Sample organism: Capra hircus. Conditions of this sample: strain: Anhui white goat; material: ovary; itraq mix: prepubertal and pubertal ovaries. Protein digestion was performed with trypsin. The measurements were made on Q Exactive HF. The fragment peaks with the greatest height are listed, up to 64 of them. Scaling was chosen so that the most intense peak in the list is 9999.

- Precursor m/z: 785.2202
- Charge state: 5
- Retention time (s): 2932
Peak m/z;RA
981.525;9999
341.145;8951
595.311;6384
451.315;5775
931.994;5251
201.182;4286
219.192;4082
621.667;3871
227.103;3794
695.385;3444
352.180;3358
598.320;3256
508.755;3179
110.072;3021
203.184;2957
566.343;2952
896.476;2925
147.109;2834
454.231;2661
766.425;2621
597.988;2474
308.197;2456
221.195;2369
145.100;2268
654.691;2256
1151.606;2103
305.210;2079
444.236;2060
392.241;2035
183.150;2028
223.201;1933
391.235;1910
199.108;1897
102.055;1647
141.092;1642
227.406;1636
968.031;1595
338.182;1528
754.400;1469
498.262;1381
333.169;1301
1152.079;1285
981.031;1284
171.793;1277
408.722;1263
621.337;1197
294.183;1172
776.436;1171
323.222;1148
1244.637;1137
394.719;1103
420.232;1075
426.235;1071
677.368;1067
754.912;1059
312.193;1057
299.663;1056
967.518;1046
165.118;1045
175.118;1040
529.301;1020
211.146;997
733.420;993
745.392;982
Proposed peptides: {"[iTRAQ8plex]-SHC[Propionamide]IAEIDK[iTRAQ8plex]DAVPENLPPLTADFAEDK[iTRAQ8plex]": "strong, 85%", "anything else": "very weak, 15%"}
PTMs: an iTRAQ 8-plex tag on the N-terminus, propionamide on C3, an iTRAQ 8-plex tag on K9 and an iTRAQ 8-plex tag on K27
Molecular formula: C152[13C]21H277N42[15N]3O55S
Monoisotopic mass: 3921.0598 Da
Precursor mass error: +1.2 ppm
Annotation:
- 102.055: imm E
- 110.072: imm H
- 183.150: internal-LP-CO
- 199.108: internal-PE-CO
- 211.146: internal-LP
- 227.103: internal-PE
- 294.183: internal-PLT-H2O
- 305.210: whole tag
- 308.197: internal-LPP
- 312.193: internal-PLT
- 341.145: internal-PEN
- 352.180: b_3++
- 392.241: b_1
- 408.722: b_4++
- 444.236: b_5++
- 451.315: y_1
- 454.231: internal-PENL
- 508.755: b_6++
- 529.301: b_2
- 566.343: y_2
- 595.311: internal-PPLTAD
- 597.988: b_10+++
- 598.320: b_10+++ iso1
- 621.667: b_11+++
- 654.691: b_12+++
- 677.368: y_3-H2O
- 695.385: y_3
- 745.392: y_11-H2O++
- 754.400: y_11++
- 766.425: y_4
- 896.476: b_10++
- 931.994: b_11++
- 981.031: y_15++
- 981.525: b_12++
- 1151.606: b_15++
- 1244.637: b_8